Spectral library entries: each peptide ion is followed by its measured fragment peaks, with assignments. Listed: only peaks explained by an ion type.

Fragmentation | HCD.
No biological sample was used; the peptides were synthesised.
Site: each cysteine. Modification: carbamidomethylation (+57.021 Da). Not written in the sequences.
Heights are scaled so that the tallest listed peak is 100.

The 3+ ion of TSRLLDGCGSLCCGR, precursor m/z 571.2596
133.043(7) = immonium C(cam), 218.059(4) = int. GC, 232.140(6) = y_2, 276.604(12) = y_4^2, 333.146(18) = y_5^2, 376.662(8) = y_6^2, 392.170(20) = y_3, 396.169(4) = y_7-18^2, 405.173(14) = y_7^2, 443.215(4) = b_8-18^2,
452.221(11) = b_8^2, 471.725(5) = b_9-18^2, 480.732(9) = b_9^2, 485.188(8) = y_8^2, 513.698(7) = y_9^2, 515.242(25) = b_10-18^2, 524.248(21) = b_10^2, 552.201(99) = y_4, 565.261(100) = parent-18^3, 580.789(8) = b_11^2,
660.806(4) = b_12^2, 665.285(40) = y_5, 686.384(12) = b_6, 743.406(12) = b_7, 752.319(19) = y_6, 809.339(38) = y_7, 903.432(11) = b_8, 960.455(8) = b_9, 1029.481(8) = b_10-18, 1047.487(13) = b_10,
1160.572(5) = b_11
Posterior probability: 99%

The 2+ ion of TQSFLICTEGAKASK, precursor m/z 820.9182
129.102(50) = y_1-18, 147.112(17) = y_1, 230.113(69) = b_2, 234.144(14) = y_2, 299.134(13) = b_3-18, 305.181(22) = y_3, 317.145(22) = b_3, 348.190(11) = int. SFL, 433.277(16) = y_4, 446.202(35) = b_4-18,
464.212(14) = b_4, 549.302(15) = a_5, 559.286(13) = b_5-18, 561.336(32) = y_6, 577.298(32) = b_5, 662.848(13) = y_12^2, 690.379(26) = b_6, 706.365(75) = y_13^2, 770.389(12) = y_14^2, 791.429(24) = y_8,
811.915(54) = parent-18^2, 933.450(13) = b_8-18, 951.455(100) = b_8, 1064.538(72) = y_10, 1177.621(51) = y_11, 1324.695(14) = y_12, 1411.729(73) = y_13
Posterior probability: 99%